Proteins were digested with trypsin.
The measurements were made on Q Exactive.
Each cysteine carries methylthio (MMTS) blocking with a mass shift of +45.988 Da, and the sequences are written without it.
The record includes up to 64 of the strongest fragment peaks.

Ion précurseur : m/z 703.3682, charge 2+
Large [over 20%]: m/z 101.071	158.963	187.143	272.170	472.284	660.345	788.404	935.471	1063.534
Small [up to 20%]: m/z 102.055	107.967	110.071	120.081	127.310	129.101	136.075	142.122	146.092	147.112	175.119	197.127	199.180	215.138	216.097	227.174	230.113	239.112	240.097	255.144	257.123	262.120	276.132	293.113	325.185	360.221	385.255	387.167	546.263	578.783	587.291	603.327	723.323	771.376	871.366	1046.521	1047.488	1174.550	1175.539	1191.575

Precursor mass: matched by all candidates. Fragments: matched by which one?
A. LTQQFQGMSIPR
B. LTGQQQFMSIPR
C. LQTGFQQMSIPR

The answer is A.

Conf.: high
What each peak is: 101.07 imm. Q | 120.08 imm. F | 175.12 y1 | 187.14 a2 | 197.13 b2-H2O | 215.14 b2 | 230.11 TQ internal | 255.14 y2-NH3 | 257.12 QQ internal | 272.17 y2 | 276.13 QF internal | 325.19 b3-H2O | 385.26 y3 | 472.28 y4 | 587.29 y10-H2O++ | 603.33 y5 | 660.35 y6 | 771.38 y7-NH3 | 788.40 y7 | 935.47 y8 | 1063.53 y9 | 1174.55 y10-NH3 | 1191.58 y10